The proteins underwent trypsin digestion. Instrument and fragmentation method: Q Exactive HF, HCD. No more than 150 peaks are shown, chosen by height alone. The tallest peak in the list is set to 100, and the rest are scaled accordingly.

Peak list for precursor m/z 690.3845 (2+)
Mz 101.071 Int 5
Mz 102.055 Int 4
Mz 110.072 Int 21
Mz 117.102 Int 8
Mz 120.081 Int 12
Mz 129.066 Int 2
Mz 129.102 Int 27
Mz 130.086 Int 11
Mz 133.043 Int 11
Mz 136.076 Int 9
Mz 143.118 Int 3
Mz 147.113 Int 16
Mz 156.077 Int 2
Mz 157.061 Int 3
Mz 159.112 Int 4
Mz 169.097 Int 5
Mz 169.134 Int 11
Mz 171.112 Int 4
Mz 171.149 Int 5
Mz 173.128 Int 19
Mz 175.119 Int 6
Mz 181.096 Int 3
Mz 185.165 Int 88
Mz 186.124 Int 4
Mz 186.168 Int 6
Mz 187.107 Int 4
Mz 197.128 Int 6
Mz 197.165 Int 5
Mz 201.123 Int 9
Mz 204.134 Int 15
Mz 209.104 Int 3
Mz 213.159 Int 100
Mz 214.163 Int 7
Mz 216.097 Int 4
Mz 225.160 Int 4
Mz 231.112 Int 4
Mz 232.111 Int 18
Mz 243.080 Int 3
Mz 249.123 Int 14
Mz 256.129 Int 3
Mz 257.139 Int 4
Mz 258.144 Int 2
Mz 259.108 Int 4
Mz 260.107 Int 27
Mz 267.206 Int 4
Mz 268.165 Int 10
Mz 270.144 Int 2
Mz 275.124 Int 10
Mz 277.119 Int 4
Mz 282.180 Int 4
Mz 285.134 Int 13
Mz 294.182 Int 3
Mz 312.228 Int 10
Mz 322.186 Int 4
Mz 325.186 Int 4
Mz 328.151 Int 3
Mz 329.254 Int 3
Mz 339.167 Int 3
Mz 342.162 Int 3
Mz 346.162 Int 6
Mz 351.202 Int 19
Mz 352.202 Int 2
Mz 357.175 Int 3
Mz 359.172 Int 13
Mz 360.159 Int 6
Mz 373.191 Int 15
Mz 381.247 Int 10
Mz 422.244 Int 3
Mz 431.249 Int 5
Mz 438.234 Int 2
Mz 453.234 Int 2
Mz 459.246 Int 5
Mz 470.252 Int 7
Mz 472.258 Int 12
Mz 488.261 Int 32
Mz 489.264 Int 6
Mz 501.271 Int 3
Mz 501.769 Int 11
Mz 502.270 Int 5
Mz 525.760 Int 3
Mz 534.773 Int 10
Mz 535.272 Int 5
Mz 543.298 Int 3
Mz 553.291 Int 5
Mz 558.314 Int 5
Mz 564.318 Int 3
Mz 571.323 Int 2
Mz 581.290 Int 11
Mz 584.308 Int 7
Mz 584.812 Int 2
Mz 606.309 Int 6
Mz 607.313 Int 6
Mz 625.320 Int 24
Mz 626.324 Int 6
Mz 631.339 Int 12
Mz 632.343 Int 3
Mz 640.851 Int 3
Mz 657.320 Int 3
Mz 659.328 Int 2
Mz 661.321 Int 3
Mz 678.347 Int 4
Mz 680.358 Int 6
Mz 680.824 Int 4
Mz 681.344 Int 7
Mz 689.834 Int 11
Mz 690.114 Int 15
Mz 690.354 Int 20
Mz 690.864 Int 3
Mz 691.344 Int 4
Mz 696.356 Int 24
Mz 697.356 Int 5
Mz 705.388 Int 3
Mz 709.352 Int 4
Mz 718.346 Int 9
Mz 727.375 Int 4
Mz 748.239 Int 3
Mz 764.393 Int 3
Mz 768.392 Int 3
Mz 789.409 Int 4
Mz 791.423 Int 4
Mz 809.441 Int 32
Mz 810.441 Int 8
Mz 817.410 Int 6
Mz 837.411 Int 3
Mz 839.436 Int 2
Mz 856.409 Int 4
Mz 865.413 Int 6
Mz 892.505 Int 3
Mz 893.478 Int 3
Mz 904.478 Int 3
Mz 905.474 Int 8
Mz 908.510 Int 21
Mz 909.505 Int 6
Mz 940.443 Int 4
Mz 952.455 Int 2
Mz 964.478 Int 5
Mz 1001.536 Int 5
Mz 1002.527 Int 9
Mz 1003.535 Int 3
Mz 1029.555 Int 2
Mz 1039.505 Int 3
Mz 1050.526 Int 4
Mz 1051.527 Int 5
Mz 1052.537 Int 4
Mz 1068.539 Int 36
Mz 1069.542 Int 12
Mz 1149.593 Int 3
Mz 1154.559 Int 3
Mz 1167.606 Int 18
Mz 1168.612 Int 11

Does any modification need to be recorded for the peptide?
Affirmative: carbamidomethylation on C4.

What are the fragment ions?
147.11 y1, 204.13 y2, 351.20 y3, 488.26 y4, 625.32 y5, 696.36 y6, 809.44 y7, 908.51 y8, 1068.54 y9, 534.77 y9(2+), 1167.61 y10, 584.31 y10(2+), 640.85 y11(2+), 213.16 b2, 312.23 b3, 472.26 b4, 571.32 b5, 892.51 b8, 1029.56 b9, 129.10 y1-H2O, 130.09 y1-NH3, 186.12 y2-H2O, 187.11 y2-NH3, 470.25 y4-H2O, 185.17 a2, 209.10 int. AH, 232.11 int. VC[Carbamidomethyl]-CO, 257.14 int. HF-CO, 260.11 int. VC[Carbamidomethyl], 275.12 int. HH, 285.13 int. HF, 322.19 int. LAH, 346.16 int. AHH, 359.17 int. VC[Carbamidomethyl]V, 373.19 int. LVC[Carbamidomethyl], 459.25 int. LAHH, 110.07 imm(H), 120.08 imm(F), 133.04 imm(C(cam)), 186.17 a2+i, 214.16 b2+i, 489.26 y4+i, 535.27 y9(2+)+i, 584.81 y10(2+)+i, 626.32 y5+i, 697.36 y6+i, 810.44 y7+i, 1069.54 y9+i, 1168.61 y10+i

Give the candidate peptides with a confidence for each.
VLVC[Carbamidomethyl]VLAHHFGK (99%)